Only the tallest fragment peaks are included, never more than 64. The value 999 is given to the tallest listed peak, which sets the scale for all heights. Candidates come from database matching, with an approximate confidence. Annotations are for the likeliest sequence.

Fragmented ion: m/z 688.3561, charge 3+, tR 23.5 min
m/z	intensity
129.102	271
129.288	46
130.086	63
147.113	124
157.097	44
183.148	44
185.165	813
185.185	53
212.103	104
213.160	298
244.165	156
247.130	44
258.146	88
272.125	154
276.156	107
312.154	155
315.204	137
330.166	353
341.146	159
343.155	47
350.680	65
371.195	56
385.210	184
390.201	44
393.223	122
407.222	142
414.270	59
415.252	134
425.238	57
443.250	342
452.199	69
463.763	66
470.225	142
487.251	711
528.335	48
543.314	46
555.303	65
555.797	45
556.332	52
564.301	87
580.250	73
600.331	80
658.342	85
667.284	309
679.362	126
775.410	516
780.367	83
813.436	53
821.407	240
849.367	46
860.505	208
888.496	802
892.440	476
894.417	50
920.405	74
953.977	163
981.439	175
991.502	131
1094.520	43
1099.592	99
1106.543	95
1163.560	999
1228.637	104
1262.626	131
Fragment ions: 452.199 y4, 580.250 y5 +Q, 667.284 y6 +S, 780.367 y7 +I, 894.417 y8 +N, 981.439 y9 +S, 1094.520 y10 +L, 953.977 y17++, 157.097 b2 +GV, 892.440 b17-H2O++, 129.102 a2
Rank 1: GVPLTHHNLLSNISQCSSR
Assignment confidence: good, 90%
Chemical formula: C86H143N29O28S
Theoretical neutral mass: 2062.0378 Da
Precursor mass error: +4.2 ppm
Matched intensity: 16%
Bond coverage: 8 of 18
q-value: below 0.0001
Taxon: Akkermansia muciniphila
Measured neutral mass: 2062.046 Da
Stretches of unproven order: G1-V2, P3-L9, C16-R19
Probably co-isolated: ARLFGTEIPNEK/2 at m/z 687.87, with 147.113 y1, 276.156 y2, 390.201 y3, 487.251 y4, 600.331 y5, 775.410 b7, 888.496 b8, 1099.592 b10, 1228.637 b11

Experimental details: Source species: Akkermansia muciniphila ATCC BAA-835. Sample conditions: strain: MucT (ATCC BAA-835); material: cells; medium: basal medium; treatment: vehicle control; time: 21 h. Proteolysis was carried out with trypsin. Instrument = Orbitrap Exploris 480; fragmentation = HCD.